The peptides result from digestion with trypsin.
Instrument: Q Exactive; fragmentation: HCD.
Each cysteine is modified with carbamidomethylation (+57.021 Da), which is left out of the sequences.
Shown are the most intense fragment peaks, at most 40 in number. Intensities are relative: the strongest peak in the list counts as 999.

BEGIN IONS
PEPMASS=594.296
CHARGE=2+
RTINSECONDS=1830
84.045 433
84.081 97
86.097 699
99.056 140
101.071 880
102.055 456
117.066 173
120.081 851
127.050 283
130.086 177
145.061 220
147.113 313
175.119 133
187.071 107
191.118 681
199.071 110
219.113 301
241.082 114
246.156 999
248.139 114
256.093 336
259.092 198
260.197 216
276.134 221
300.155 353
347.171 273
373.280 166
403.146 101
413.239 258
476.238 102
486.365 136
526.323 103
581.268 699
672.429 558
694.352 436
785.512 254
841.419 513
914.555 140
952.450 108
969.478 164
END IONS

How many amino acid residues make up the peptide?
The peptide has 10 residues.

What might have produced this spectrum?
AFQFIGYDAR
Estimated confidence: 99%
Alternative assignments: -

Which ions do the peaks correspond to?
immonium Q-NH3 (84.045), immonium L/I (86.097), immonium Q (101.071), immonium F (120.081), y1+ (175.119), internal DA (187.071), a2+ (191.118), b2+ (219.113), y2+ (246.156), internal FQ-CO (248.139), internal FQ (276.134), b3+ (347.171), y5+ (581.268), y6+ (694.352), y7+ (841.419), y8-NH3+ (952.450), y8+ (969.478)

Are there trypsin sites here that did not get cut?
Zero.